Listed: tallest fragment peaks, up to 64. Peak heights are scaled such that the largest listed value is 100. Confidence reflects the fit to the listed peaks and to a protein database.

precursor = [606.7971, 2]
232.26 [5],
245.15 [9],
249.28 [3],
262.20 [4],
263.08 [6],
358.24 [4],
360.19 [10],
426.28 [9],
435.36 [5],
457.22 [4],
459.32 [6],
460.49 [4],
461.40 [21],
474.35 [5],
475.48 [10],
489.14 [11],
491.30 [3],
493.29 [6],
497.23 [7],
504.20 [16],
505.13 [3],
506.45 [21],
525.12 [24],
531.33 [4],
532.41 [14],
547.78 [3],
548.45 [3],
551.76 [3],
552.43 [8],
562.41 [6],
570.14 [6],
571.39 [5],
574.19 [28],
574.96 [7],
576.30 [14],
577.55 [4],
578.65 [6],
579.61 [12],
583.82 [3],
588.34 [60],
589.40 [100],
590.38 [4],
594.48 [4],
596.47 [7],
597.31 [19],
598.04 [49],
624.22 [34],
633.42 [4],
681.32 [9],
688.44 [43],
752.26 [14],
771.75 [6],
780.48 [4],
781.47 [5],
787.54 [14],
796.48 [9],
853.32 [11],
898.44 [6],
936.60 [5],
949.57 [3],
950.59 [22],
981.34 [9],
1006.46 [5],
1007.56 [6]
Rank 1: MMYVVGATQGR, firm, 99%
Chemical formula: C51H85N15O15S2 | Monoisotopic mass: 1211.5791 Da | Precursor mass error: +0.5 ppm | Share of listed intensity explained: 53% | Backbone bonds with an ion: 8 of 10 | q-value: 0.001 | Protein: Orotidine 5'-phosphate decarboxylase (pyrF, Q8A012) | Residues: 184-194 | Order taken from the database: G10-R11
Ions assigned: y6 (589.40); precursor-H2O++ (598.04); y7 (688.44); b5 (624.22); b4 (525.12); y9 (950.59); y4 (461.40); b7 (752.26); y5 (532.41); y8 (787.54); b8 (853.32); y3 (360.19); b2-H2O (245.15); b9 (981.34); b3 (426.28); b6 (681.32); a4 (497.23); b2 (263.08); y2 (232.26); y6 M+1 (590.38)

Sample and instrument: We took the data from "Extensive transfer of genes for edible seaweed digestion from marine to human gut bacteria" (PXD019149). Species: Bacteroides thetaiotaomicron. Conditions of this sample: strain: 3731. Proteolytic enzyme: trypsin. The peptides were measured on LTQ Orbitrap Classic. Fragment m/z values are accurate only to about 0.5.